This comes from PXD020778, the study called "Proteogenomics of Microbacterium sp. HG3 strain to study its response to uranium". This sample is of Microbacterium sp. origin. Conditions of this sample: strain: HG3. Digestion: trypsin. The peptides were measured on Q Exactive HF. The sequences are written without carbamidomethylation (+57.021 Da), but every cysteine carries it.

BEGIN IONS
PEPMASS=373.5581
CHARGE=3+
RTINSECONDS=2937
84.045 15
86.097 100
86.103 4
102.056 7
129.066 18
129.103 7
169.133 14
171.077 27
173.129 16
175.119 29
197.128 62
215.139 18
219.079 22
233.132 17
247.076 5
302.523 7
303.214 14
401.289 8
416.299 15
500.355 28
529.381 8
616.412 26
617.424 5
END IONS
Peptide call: EIM[+15.9949]LSLLKR
ID confidence: high
Molecular formula: C49H91N13O14S
Theoretical neutral mass: 1117.6529 Da
Matched intensity: 49%
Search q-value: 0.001
Order not shown by the fragments: E1-L4
Fragment matches:
84.045,imm(E-18)
86.097,imm(L/I)
102.056,a1
175.119,y1
215.139,a2
303.214,y2
416.299,y3
529.381,y4
616.412,y5